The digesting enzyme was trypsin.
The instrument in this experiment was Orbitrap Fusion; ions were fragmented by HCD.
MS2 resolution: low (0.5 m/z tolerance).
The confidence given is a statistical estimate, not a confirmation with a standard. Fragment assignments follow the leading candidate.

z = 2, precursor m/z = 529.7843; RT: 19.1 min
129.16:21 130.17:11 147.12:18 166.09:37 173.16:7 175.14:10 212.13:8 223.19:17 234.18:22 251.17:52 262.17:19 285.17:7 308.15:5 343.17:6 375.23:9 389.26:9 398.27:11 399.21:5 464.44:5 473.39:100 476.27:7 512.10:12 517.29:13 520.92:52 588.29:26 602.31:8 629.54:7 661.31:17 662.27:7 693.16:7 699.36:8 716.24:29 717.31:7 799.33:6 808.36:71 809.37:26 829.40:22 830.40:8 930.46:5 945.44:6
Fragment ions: 147.12 -> y1+ +K, 262.17 -> y2+ +D, 375.23 -> y3+ +L, 476.27 -> y4+ +T, 661.31 -> y6+ +NA, 808.36 -> y7+ +F, 945.44 -> y8+ +H, 473.39 -> y8++, 251.17 -> b2+ +IH, 398.27 -> b3+ +F, 129.16 -> y1-H2O+, 223.19 -> a2+, 520.92 -> parent-H2O++, 662.27 -> y6+ isotope, 809.37 -> y7+ isotope
Candidate sequences: {"IHFNATLDK": 0.99}
PTMs: none; Error: -1.5 ppm; Bond coverage: 7 of 8; Measured neutral mass: 1057.554 Da